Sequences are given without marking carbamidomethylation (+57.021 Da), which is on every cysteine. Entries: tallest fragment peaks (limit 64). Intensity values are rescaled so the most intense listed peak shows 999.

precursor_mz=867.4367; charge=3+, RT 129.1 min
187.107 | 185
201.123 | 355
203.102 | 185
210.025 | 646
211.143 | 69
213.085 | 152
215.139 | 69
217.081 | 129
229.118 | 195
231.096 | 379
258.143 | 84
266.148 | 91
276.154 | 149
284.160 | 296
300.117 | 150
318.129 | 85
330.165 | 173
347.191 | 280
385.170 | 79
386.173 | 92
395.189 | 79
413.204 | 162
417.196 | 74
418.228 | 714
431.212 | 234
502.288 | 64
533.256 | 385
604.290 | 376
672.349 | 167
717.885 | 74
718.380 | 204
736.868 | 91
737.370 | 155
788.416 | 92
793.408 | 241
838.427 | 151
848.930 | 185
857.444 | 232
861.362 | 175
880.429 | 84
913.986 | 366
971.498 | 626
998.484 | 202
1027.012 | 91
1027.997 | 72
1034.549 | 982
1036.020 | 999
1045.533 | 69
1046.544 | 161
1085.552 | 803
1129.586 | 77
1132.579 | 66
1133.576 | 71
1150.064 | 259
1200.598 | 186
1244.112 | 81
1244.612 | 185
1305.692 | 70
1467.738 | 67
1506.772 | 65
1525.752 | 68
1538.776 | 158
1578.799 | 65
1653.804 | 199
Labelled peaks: 276.15: y2 | 347.19: y3 | 418.23: y4 | 533.26: y5 | 604.29: y6 | 788.42: y8 | 1129.59: y11 | 1244.61: y12 | 672.35: y13(2+) | 736.87: y14(2+) | 793.41: y15(2+) | 857.44: y16(2+) | 913.99: y17(2+) | 971.50: y18(2+) | 1036.02: y19(2+) | 1085.55: y20(2+) | 1150.06: y21(2+) | 1200.60: y22(2+) | 1244.11: y23(2+) | 201.12: b2 | 431.21: b4 | 258.14: y2-H2O | 330.17: y3-NH3 | 848.93: y16-NH3(2+) | 1027.01: y19-H2O(2+) | 284.16: b3-H2O | 413.20: b4-H2O | 203.10: int(TE-CO) | 213.09: int(TE-H2O) | 229.12: int(EV) | 231.10: int(TE) | 300.12: int(STE-H2O) | 318.13: int(STE) | 417.20: int(STEV) | 737.37: y14(2+) 13C
Suggested sequence: LSTEVEDLQLEVDRANAIAN[+0.9840]AAEK (prob. 99%)
PTMs: deamidation on N20
Molecular formula: C109H182N30O43
Matched intensity: 67%
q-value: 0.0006
Observed mass: 2599.288 Da
Order not fixed by the main ion series: R14-N16, A17-I18, E23-K24

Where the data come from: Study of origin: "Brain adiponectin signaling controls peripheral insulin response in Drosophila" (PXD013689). Taxon: Drosophila melanogaster. Recorded for this sample: material: whole larvae lysate; extract: anti-Myc immunoprecipitation. enzyme=trypsin. Analysis was carried out on Q Exactive.